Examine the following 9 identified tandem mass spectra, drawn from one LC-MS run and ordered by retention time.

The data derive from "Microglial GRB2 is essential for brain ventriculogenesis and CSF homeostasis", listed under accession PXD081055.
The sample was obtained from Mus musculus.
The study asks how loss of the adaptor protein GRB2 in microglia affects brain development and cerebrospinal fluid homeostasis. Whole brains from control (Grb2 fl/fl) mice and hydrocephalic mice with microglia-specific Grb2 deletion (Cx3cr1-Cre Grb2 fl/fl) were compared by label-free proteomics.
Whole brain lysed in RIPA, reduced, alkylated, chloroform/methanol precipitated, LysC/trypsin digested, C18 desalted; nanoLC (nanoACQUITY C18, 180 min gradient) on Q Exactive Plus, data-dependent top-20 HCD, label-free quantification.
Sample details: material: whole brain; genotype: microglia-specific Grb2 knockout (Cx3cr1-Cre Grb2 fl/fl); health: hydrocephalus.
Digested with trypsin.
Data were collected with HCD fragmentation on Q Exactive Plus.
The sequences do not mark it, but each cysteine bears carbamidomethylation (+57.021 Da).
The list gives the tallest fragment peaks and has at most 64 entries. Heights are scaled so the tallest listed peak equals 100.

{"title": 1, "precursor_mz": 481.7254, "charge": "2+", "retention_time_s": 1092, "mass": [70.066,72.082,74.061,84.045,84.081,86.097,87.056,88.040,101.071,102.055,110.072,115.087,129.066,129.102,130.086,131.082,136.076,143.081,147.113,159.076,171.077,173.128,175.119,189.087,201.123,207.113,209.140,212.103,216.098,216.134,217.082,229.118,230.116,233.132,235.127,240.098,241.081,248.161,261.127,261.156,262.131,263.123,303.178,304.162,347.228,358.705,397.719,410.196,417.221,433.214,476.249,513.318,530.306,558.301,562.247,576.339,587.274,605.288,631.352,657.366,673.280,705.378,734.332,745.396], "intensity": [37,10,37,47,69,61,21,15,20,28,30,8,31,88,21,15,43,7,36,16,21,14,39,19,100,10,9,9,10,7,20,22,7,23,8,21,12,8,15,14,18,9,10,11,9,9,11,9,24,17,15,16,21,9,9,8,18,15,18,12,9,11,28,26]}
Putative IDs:
1) DLEESQGGK (prob. 0.99)
Error: +1.0 ppm | Order not fixed by the main ion series: D1-L2, S5-Q6
Assigned peaks: 84.045 = E-H2O immonium | 84.081 = K-NH3 immonium | 86.097 = L/I immonium | 88.040 = a1+ | 101.071 = Q immonium | 102.055 = E immonium | 129.102 = y1-H2O+ | 130.086 = y1-NH3+ | 147.113 = y1+ | 201.123 = a2+ | 229.118 = b2+ | 230.116 = y5-NH3++ | 261.156 = y3+ | 476.249 = y5+ | 587.274 = y6-H2O+ | 605.288 = y6+ | 734.332 = y7+

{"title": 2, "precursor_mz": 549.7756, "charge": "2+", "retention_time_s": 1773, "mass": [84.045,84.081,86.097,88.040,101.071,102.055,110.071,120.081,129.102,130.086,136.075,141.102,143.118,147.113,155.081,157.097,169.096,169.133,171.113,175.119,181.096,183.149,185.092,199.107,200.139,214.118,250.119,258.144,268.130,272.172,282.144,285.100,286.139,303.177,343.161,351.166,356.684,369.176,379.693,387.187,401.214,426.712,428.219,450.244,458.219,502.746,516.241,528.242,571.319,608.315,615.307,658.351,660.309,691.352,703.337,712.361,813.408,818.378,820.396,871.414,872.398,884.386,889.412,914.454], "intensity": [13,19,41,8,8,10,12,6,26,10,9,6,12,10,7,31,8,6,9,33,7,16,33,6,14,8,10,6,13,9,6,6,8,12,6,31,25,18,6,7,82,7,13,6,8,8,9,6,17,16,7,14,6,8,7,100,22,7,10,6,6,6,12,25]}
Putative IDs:
1) SPTTPVDPER (prob. 0.99)
Error: +1.2 ppm | Order not fixed by the main ion series: S1-P2, P8-E9
Assigned peaks: 84.045 = E-H2O immonium | 88.040 = D immonium | 102.055 = E immonium | 157.097 = a2+ | 171.113 = int PT-CO | 175.119 = y1+ | 181.096 = int PT-H2O | 185.092 = b2+ | 199.107 = int PT | 258.144 = a3+ | 268.130 = b3-H2O+ | 286.139 = b3+ | 356.684 = y6++ | 369.176 = b4-H2O+ | 387.187 = b4+ | 401.214 = y3+ | 516.241 = y4+ | 615.307 = y5+ | 712.361 = y6+ | 813.408 = y7+ | 914.454 = y8+

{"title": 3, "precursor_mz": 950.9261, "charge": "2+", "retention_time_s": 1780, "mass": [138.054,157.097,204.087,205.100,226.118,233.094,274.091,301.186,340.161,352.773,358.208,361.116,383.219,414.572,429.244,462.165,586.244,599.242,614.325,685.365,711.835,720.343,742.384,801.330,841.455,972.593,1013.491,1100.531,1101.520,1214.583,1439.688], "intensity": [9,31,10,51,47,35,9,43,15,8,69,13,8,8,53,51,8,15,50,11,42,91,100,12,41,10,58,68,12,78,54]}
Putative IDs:
1) TMGGDPQNSGDVGAGQAGPGK (prob. 0.99)
Error: -0.2 ppm | Order not fixed by the main ion series: T1-M2, G3-D5, P6-Q7, G10-D11, G15-Q16, P19-K21
Assigned peaks: 157.097 = int VG | 205.100 = a2+ | 226.118 = int PQ | 233.094 = b2+ | 301.186 = y3+ | 340.161 = int PQN | 358.208 = y4+ | 361.116 = int MGGD | 429.244 = y5+ | 462.165 = b5+ | 599.242 = int PQNSGD | 614.325 = y7+ | 685.365 = y8+ | 711.835 = y16-NH3++ | 720.343 = y16++ | 742.384 = y9+ | 801.330 = b8+ | 841.455 = y10+ | 1013.491 = y12+ | 1100.531 = y13+ | 1214.583 = y14+ | 1439.688 = y16+

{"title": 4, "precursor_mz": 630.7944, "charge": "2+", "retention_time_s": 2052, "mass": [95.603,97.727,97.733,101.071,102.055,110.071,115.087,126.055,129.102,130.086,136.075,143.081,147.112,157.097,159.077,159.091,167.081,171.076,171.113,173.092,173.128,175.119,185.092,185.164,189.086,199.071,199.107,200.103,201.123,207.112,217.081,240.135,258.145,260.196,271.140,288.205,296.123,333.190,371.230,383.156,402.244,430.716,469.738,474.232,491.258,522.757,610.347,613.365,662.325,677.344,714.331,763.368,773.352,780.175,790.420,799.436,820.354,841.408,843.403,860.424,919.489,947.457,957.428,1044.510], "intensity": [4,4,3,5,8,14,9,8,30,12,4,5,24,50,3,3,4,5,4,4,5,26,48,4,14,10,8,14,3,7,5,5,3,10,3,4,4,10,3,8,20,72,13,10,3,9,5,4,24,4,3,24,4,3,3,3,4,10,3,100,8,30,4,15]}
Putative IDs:
1) ESPSPTGNSAWK (prob. 0.99)
Error: -3.2 ppm | Order not fixed by the main ion series: E1-S2, G7-N8, S9-A10
Assigned peaks: 102.055 = a1+ | 129.102 = y1-H2O+ | 130.086 = y1-NH3+ | 147.112 = y1+ | 157.097 = int SP-CO | 159.077 = int TG | 159.091 = W immonium | 167.081 = int SP-H2O | 171.113 = int PT-CO | 185.092 = int SP | 189.086 = a2+ | 199.071 = b2-H2O+ | 199.107 = int PT | 217.081 = b2+ | 296.123 = b3-H2O+ | 333.190 = y2+ | 383.156 = b4-H2O+ | 430.716 = y8++ | 474.232 = y9++ | 491.258 = y4+ | 522.757 = y10++ | 662.325 = y6+ | 763.368 = y7+ | 843.403 = y8-NH3+ | 860.424 = y8+ | 947.457 = y9+ | 1044.510 = y10+

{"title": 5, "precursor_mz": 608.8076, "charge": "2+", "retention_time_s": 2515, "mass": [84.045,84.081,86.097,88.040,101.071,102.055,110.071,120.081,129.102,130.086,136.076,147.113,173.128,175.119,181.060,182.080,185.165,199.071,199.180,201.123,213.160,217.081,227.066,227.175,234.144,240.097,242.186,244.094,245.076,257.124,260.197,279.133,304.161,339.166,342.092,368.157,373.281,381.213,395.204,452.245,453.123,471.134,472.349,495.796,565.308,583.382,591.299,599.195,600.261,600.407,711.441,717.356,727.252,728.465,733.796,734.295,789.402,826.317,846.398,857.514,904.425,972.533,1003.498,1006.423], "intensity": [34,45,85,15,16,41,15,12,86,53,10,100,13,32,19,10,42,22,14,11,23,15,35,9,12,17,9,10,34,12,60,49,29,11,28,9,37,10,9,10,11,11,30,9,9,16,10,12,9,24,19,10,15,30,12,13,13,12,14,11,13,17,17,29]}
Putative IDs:
1) EDDEQQVIIK (prob. 0.99)
Error: +1.9 ppm | Order not fixed by the main ion series: E1-D2
Assigned peaks: 84.045 = E-H2O immonium | 84.081 = K-NH3 immonium | 86.097 = L/I immonium | 88.040 = D immonium | 101.071 = Q immonium | 102.055 = a1+ | 129.102 = y1-H2O+ | 130.086 = y1-NH3+ | 147.113 = y1+ | 185.165 = int VI-CO | 199.180 = int II-CO | 213.160 = int VI | 217.081 = a2+ | 227.066 = b2-H2O+ | 227.175 = int II | 242.186 = y2-H2O+ | 245.076 = b2+ | 257.124 = int QQ | 260.197 = y2+ | 342.092 = b3-H2O+ | 373.281 = y3+ | 471.134 = b4-H2O+ | 472.349 = y4+ | 583.382 = y5-NH3+ | 599.195 = b5-H2O+ | 600.407 = y5+ | 711.441 = y6-NH3+ | 727.252 = b6-H2O+ | 728.465 = y6+ | 826.317 = b7-H2O+ | 857.514 = y7+ | 972.533 = y8+

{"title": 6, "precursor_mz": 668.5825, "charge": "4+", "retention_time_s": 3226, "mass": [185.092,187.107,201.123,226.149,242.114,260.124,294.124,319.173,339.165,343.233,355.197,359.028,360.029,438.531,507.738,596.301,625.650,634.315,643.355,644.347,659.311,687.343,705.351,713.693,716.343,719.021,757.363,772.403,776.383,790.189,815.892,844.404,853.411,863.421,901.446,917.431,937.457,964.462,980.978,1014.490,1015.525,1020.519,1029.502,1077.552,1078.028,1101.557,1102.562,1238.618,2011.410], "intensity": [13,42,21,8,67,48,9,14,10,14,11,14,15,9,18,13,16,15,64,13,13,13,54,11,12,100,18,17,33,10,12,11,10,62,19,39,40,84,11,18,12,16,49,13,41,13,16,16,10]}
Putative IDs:
1) SVTSAAPPSPATTHQHSLEEPSNGIR (prob. 0.90)
Error: +0.4 ppm | Order not fixed by the main ion series: S1-V2, T3-A6, P10-A11, T12-Q15, S17-L18, P21-N23, G24-R26
Assigned peaks: 187.107 = b2+ | 242.114 = int TSA-H2O | 260.124 = int TSA | 596.301 = b7-H2O+ | 643.355 = y6+ | 719.021 = y20+++ | 772.403 = y7+ | 776.383 = b23+++ | 844.404 = y15-H2O++ | 853.411 = y15++ | 901.446 = y8+ | 937.457 = y17++ | 980.978 = y18++ | 1029.502 = y19++ | 1078.028 = y20++ | 1101.557 = y10+ | 1102.562 = y10+ M+1 | 1238.618 = y11+

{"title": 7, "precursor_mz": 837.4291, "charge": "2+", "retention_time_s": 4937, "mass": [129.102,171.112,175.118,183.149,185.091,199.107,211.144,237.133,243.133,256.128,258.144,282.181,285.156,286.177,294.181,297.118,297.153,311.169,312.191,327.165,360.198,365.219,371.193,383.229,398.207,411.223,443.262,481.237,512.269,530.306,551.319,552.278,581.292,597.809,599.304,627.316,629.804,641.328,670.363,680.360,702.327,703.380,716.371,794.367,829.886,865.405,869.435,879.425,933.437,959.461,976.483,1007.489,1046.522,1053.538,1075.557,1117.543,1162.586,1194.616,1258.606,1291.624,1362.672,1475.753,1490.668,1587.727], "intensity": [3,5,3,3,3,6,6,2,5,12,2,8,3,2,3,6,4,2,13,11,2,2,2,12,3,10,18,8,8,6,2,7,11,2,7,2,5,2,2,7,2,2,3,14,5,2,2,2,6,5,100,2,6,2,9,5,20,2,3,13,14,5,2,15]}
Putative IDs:
1) TPLAESVPYGEAVANR (prob. 0.99)
Error: +1.0 ppm | Order not fixed by the main ion series: T1-P2, G10-E11, A12-V13, A14-N15
Assigned peaks: 171.112 = a2+ | 175.118 = y1+ | 183.149 = int PL-CO | 199.107 = b2+ | 211.144 = int PL | 282.181 = int PLA | 285.156 = int VAN | 294.181 = b3-H2O+ | 312.191 = b3+ | 360.198 = y3+ | 365.219 = b4-H2O+ | 371.193 = int EAVA | 383.229 = b4+ | 411.223 = int PLAE | 512.269 = b5+ | 530.306 = y5+ | 581.292 = b6-H2O+ | 599.304 = b6+ | 641.328 = y6-H2O+ | 680.360 = b7-H2O+ | 716.371 = y7+ | 879.425 = y8+ | 959.461 = y9-NH3+ | 976.483 = y9+ | 1075.557 = y10+ | 1162.586 = y11+ | 1291.624 = y12+ | 1362.672 = y13+ | 1475.753 = y14+

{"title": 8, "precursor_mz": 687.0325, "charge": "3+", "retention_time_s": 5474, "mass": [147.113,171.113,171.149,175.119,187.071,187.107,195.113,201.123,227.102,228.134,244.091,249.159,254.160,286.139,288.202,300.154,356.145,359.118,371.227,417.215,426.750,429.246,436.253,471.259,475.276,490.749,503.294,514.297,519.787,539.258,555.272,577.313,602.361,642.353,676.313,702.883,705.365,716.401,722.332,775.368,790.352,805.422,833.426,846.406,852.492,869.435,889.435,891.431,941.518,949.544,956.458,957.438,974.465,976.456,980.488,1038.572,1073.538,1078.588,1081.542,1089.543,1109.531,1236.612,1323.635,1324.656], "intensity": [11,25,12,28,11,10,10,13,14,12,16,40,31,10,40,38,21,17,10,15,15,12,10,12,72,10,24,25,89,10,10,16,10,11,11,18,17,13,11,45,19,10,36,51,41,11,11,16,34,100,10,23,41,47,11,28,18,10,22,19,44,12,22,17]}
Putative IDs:
1) VSLPEEPPTAPPQNVIASGR (prob. 0.90)
Error: +0.5 ppm | Order not fixed by the main ion series: V1-S2, L3-E6, P7-A10, P12-Q13, I16-G19
Assigned peaks: 175.119 = y1+ | 187.107 = b2+ | 471.259 = y9++ | 503.294 = y5+ | 519.787 = y10++ | 602.361 = y6+ | 702.883 = y14++ | 716.401 = y7+ | 941.518 = y9+ | 1038.572 = y10+
Probably mixed in: RPPPEQQFEPPLQPLER [z=3] - 254.160 = b2+ | 514.297 = y4+ | 642.353 = y5+ | 705.365 = b6+ | 833.426 = b7+ | 852.492 = y7+ | 949.544 = y8+ | 980.488 = b8+ | 1078.588 = y9+ | 1109.531 = b9+

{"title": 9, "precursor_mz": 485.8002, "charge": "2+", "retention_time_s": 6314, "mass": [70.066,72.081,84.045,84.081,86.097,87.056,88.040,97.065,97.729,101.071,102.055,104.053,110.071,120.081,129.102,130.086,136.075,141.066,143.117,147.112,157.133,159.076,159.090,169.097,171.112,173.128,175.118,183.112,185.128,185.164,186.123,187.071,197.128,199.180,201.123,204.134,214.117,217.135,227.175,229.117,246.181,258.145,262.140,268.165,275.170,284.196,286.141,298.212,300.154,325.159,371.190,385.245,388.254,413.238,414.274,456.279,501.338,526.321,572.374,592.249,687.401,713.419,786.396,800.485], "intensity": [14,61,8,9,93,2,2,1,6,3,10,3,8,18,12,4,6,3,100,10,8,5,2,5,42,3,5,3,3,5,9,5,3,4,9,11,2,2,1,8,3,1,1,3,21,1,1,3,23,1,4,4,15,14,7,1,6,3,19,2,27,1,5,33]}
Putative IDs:
1) AVLDALLAGK (prob. 0.99)
Error: -0.0 ppm | Order not fixed by the main ion series: A1-V2
Assigned peaks: 72.081 = V immonium | 84.081 = K-NH3 immonium | 86.097 = L/I immonium | 88.040 = D immonium | 129.102 = y1-H2O+ | 130.086 = y1-NH3+ | 143.117 = a2+ | 147.112 = y1+ | 157.133 = int AL-CO | 159.076 = int DA-CO | 171.112 = b2+ | 185.128 = int AL | 186.123 = y2-H2O+ | 187.071 = int DA | 199.180 = int LL-CO | 201.123 = int LD-CO | 204.134 = y2+ | 227.175 = int LL | 229.117 = int LD | 258.145 = y3-NH3+ | 275.170 = y3+ | 284.196 = b3+ | 298.212 = int ALL | 300.154 = int LDA | 388.254 = y4+ | 413.238 = int LDAL | 501.338 = y5+ | 572.374 = y6+ | 687.401 = y7+ | 800.485 = y8+